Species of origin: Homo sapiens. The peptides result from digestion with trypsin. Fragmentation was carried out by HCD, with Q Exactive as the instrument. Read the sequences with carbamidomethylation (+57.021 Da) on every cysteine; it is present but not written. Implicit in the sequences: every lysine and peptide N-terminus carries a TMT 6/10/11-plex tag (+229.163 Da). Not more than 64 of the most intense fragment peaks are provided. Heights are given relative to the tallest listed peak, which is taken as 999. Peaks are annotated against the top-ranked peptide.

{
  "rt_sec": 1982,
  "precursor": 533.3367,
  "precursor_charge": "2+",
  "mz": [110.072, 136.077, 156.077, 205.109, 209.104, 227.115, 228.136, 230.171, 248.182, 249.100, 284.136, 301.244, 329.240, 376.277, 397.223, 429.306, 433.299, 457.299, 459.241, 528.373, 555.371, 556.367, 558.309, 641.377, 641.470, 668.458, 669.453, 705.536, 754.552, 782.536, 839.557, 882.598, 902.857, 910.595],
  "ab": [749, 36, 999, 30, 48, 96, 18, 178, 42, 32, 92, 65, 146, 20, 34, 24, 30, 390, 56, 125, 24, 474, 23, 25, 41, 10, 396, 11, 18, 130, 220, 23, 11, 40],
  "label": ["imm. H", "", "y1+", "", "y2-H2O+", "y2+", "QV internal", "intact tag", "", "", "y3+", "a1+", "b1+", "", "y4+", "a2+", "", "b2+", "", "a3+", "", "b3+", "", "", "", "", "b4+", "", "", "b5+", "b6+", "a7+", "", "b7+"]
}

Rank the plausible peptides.
1) VQVLLGAH (very high)

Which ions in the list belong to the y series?
y1, y2, y3 and y4.

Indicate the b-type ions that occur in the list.
b1, b2, b3, b4, b5, b6 and b7.

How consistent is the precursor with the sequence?
The calculated m/z equals 533.3345; accordingly, the error equals +4.1 ppm.

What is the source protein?
Complement factor D (CFD, P00746), residues 76 to 83.